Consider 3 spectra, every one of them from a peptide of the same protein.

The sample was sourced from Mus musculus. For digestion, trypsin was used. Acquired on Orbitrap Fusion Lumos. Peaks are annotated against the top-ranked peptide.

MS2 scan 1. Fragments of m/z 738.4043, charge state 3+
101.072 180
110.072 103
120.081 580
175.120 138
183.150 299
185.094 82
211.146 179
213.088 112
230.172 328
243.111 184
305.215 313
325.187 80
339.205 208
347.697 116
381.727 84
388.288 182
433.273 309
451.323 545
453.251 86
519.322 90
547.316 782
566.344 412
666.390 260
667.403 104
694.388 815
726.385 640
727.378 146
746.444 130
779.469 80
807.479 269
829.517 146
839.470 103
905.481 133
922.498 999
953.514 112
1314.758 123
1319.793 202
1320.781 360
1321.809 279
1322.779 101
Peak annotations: b5 at 922.50, b3 at 694.39, b2 at 547.32, y3 at 726.39, Imm-F at 120.08, y1 at 451.32, y2 at 566.34, intact tag at 305.22, b1 at 433.27, internal PL-CO at 183.15, b4 at 807.48, a3 at 666.39, internal PLQ at 339.21, internal QN at 243.11, Imm-Q at 101.07, internal PL at 211.15, b5-NH3 at 905.48, y5 at 953.51, internal DP at 213.09, y4 at 839.47, a2 at 519.32, internal PLQN at 453.25, internal DP-CO at 185.09
Assignment: [TMTpro]-QNFIDPLQNLC[Carbamidomethyl]DK[TMTpro] (0.99)

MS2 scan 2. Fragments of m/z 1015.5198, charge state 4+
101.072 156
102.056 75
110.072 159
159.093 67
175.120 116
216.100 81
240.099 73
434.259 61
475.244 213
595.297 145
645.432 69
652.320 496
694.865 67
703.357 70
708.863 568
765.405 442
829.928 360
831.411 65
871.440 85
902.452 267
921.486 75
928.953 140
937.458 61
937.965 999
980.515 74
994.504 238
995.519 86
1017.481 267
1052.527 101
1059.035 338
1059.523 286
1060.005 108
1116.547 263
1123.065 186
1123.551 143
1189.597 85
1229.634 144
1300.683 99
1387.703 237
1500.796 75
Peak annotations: b14++ at 937.97, b10++ at 708.86, b9++ at 652.32, b11++ at 765.41, b12++ at 829.93, b16++ at 1059.04, y7 at 902.45, y8 at 1017.48, y9 at 1116.55, b15++ at 994.50, y12 at 1387.70, y3 at 475.24, b17++ at 1123.07, Imm-H at 110.07, Imm-Q at 101.07, b8++ at 595.30, y10 at 1229.63, b14-H2O++ at 928.95, y1 at 175.12, b7 at 1052.53, y11 at 1300.68, b13-H2O++ at 871.44, b8 at 1189.60, internal SQ at 216.10, b6 at 921.49, y13 at 1500.80, Imm-E at 102.06, y5 at 703.36, y6 at 831.41, b1 at 434.26
Assignment: [TMTpro]-EVAETSMHNLLETDIEQVSQLSALVDAQLDYHR (0.99)

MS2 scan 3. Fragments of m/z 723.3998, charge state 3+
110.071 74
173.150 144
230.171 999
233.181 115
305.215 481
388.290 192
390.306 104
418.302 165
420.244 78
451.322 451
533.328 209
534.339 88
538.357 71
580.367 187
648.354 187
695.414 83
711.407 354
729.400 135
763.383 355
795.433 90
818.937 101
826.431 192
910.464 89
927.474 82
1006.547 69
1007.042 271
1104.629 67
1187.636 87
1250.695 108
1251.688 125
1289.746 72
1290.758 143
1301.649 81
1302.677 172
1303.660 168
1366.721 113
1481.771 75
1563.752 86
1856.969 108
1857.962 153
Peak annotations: intact tag at 305.22, y1 at 451.32, b4 at 763.38, y3 at 711.41, b2 at 533.33, y4 at 826.43, b3 at 648.35, y2 at 580.37, b1 at 418.30, b7++ at 729.40, a1 at 390.31, b5 at 910.46
Assignment: [TMTpro]-LDDDFK[TMTpro]DMEK[TMTpro] (0.99)

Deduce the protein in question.
Endophilin-A2 (Sh3gl1, Q62419).

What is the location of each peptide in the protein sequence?
LDDDFKDMEK (29-38), QNFIDPLQNLCDK (137-149), EVAETSMHNLLETDIEQVSQLSALVDAQLDYHR (195-227).

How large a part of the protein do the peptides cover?
15%, that is 56 of 368 residues.